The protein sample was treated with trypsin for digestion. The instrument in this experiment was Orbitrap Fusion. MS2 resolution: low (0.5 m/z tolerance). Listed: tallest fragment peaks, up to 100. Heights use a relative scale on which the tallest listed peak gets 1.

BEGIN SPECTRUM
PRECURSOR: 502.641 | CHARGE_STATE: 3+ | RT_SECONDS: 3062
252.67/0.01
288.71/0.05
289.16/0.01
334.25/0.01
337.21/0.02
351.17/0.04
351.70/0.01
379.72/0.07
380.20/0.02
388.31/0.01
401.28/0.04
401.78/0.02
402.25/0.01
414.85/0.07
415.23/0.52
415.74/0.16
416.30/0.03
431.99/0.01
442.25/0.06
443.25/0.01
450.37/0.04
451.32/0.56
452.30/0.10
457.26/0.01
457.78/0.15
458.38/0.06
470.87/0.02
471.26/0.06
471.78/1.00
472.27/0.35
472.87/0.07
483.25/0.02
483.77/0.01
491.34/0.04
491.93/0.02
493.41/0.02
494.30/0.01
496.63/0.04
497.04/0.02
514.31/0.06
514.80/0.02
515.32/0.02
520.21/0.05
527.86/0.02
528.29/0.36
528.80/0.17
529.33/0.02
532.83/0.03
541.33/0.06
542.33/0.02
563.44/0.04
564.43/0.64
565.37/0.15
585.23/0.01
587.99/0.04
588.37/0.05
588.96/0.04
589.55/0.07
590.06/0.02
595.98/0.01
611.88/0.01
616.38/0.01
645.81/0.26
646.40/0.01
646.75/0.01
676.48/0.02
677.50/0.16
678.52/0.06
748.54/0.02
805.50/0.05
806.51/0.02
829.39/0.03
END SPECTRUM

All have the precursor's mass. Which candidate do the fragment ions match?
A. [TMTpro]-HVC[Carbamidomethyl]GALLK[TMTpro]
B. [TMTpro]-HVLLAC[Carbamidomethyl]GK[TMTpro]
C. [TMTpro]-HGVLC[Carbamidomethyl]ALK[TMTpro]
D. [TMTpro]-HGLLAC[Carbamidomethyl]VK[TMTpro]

The answer is A. Match counts for b and y ions: 15 for A, 7 for B, 6 for C and 4 for D.

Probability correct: 0.99
Identified fragments: 451.32 [y_1], 564.43 [y_2], 677.50 [y_3], 748.54 [y_4], 805.50 [y_5], 483.25 [y_6++], 532.83 [y_7++], 442.25 [b_1], 541.33 [b_2], 351.17 [b_3++], 379.72 [b_4++], 829.39 [b_5], 415.23 [b_5++], 471.78 [b_6++], 528.29 [b_7++], 443.25 [b_1 13C], 452.30 [y_1 13C], 542.33 [b_2 13C], 565.37 [y_2 13C], 678.52 [y_3 13C], 806.51 [y_5 13C]